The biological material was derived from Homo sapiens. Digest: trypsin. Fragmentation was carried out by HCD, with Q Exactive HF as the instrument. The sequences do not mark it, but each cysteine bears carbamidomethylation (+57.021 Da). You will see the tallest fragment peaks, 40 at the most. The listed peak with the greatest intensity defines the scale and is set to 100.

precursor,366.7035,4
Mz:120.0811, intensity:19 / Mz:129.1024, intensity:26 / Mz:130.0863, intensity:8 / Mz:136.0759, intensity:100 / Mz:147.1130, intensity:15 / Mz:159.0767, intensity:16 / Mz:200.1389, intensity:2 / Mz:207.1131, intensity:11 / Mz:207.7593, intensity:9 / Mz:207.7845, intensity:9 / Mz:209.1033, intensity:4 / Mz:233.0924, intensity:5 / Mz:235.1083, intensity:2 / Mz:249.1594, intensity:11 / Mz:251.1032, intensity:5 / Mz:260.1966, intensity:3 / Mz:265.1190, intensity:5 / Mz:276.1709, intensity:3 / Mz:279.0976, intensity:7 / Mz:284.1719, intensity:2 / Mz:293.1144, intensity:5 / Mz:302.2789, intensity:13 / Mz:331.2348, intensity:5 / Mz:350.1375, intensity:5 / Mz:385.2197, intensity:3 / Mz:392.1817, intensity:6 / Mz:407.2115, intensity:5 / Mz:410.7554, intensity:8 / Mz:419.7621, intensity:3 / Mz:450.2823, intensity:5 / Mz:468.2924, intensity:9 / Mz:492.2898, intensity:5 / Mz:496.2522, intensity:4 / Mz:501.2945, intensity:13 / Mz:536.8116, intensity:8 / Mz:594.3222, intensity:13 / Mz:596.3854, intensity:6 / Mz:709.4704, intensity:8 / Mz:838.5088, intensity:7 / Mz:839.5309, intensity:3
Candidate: LYDAYELKHALK (very high)
Elemental formula: C69H106N16O19 | Precursor error: +2.0 ppm | Share of listed intensity explained: 76% | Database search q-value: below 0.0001 | Order not fixed by the main ion series: L1-Y2
Assigned peaks:
Mz:120.0811, intensity:19, ann:? / Mz:129.1024, intensity:26, ann:y1-H2O / Mz:130.0863, intensity:8, ann:y1-NH3 / Mz:136.0759, intensity:100, ann:imm Y / Mz:147.1130, intensity:15, ann:y1 / Mz:159.0767, intensity:16, ann:? / Mz:200.1389, intensity:2, ann:? / Mz:207.1131, intensity:11, ann:int AY-CO / Mz:207.7593, intensity:9, ann:? / Mz:207.7845, intensity:9, ann:? / Mz:209.1033, intensity:4, ann:int HA / Mz:233.0924, intensity:5, ann:? / Mz:235.1083, intensity:2, ann:int AY / Mz:249.1594, intensity:11, ann:a2 / Mz:251.1032, intensity:5, ann:int YD-CO / Mz:260.1966, intensity:3, ann:y2 / Mz:265.1190, intensity:5, ann:int YE-CO / Mz:276.1709, intensity:3, ann:? / Mz:279.0976, intensity:7, ann:int YD / Mz:284.1719, intensity:2, ann:? / Mz:293.1144, intensity:5, ann:int YE / Mz:302.2789, intensity:13, ann:? / Mz:331.2348, intensity:5, ann:y3 / Mz:350.1375, intensity:5, ann:int YDA / Mz:385.2197, intensity:3, ann:? / Mz:392.1817, intensity:6, ann:b3 / Mz:407.2115, intensity:5, ann:? / Mz:410.7554, intensity:8, ann:y7-H2O^2+ / Mz:419.7621, intensity:3, ann:y7^2+ / Mz:450.2823, intensity:5, ann:y4-H2O / Mz:468.2924, intensity:9, ann:y4 / Mz:492.2898, intensity:5, ann:y8-H2O^2+ / Mz:496.2522, intensity:4, ann:? / Mz:501.2945, intensity:13, ann:y8^2+ / Mz:536.8116, intensity:8, ann:y9^2+ / Mz:594.3222, intensity:13, ann:y10^2+ / Mz:596.3854, intensity:6, ann:y5 / Mz:709.4704, intensity:8, ann:y6 / Mz:838.5088, intensity:7, ann:y7 / Mz:839.5309, intensity:3, ann:?